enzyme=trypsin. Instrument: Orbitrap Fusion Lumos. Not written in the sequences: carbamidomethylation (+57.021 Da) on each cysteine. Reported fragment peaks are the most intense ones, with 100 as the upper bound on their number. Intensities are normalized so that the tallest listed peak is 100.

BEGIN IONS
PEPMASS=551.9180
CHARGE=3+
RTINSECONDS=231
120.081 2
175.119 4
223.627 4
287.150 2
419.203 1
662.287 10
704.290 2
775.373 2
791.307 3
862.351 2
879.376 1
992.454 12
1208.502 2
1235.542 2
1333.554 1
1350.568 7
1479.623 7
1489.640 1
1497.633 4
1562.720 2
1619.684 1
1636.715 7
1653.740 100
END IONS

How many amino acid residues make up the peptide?
13 residues.

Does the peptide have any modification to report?
None to report.

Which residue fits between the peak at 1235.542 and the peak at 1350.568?
The observed gap, 115.026, agrees with the residue mass of aspartate (D), 115.027.

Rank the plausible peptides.
- FRDQDLASCDRDR - 99%

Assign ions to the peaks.
120.081,imm F
175.119,y1+
223.627,y3++
287.150,b2-NH3+
419.203,b3+
662.287,b5+
775.373,b6+
791.307,y6-NH3+
862.351,y7-NH3+
879.376,y7+
992.454,y8+
1208.502,b10+
1235.542,y10+
1350.568,y11+
1479.623,b12+
1489.640,y12-NH3+
1653.740,p+